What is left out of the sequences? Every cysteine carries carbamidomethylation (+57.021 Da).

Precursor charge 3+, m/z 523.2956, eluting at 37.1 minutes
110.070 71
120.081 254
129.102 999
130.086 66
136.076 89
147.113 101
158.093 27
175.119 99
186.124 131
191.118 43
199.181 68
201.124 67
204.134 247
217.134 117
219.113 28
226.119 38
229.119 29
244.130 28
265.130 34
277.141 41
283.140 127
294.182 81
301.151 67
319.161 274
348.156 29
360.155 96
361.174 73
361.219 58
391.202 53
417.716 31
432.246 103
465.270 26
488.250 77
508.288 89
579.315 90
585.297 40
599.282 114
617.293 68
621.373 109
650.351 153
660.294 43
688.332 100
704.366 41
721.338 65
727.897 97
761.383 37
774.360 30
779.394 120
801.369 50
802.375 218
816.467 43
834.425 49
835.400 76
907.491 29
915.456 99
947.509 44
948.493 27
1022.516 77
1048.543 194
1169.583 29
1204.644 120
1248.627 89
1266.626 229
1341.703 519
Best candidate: LLHRPNTDLFVSR
How sure: 99%
Modifications: none; Elemental formula: C70H114N22O19; Calculated mass: 1566.8631 Da; Share of listed intensity explained: 27%; From protein: tRNA (guanine-N(7)-)-methyltransferase (trmB, A0A0B7H118); Position in protein: 147-159; Measured neutral mass: 1566.865 Da; Stretches of unproven order: P5-D8, V11-S12
Ions assigned: imm H (110.07); imm F (120.08); y1-NH3 (158.09); y1 (175.12); a2 (199.18); y3 (361.22); y4 (508.29); y5 (621.37); int. PNTDLF (688.33); y12²⁺ (727.90); b8 (947.51); y9 (1048.54); y10 (1204.64); y11 (1341.70)

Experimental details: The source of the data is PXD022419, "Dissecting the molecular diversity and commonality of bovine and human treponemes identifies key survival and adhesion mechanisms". Recorded for this sample: organism: Treponema phagedenis; material: cell pellet. The protease used was trypsin. These spectra were measured on Q Exactive.